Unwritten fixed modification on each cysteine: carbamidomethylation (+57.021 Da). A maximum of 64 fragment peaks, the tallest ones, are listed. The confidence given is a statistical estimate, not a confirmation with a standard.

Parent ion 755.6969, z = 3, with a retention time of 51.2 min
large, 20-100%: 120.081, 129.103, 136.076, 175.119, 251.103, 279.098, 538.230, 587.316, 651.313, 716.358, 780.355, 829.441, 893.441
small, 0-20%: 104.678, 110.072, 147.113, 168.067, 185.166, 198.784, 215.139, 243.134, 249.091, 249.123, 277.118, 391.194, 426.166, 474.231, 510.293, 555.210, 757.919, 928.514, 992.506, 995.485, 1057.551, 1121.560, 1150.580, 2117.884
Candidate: DYFEQYGKIEVIEIM(+15.99)TDR, probability 0.99
Modified residues: oxidation on M15 | Chemical formula: C101H153N23O34S | Theoretical neutral mass: 2264.0671 Da | Mass error: +0.8 ppm | Neutral mass: 2264.069 Da
What each peak is:
251.103,a(2)
120.081,Imm-F
136.076,Imm-Y
279.098,b(2)
780.355,y(6)
716.358,y(6)-CH4SO
587.316,y(5)-CH4SO
893.441,y(7)
175.119,y(1)
538.230,y(4)
651.313,y(5)
829.441,y(7)-CH4SO
992.506,y(8)
249.091,internal M(+15.99)T
277.118,internal FE
243.134,internal IE
928.514,y(8)-CH4SO
1057.551,y(9)-CH4SO
426.166,b(3)
215.139,internal IE-CO
474.231,y(4)-CH4SO
1121.560,y(9)
391.194,y(3)
555.210,b(4)
249.123,internal FE-CO

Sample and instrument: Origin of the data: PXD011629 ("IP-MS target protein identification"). Digestion protease: trypsin. Fragmentation | HCD.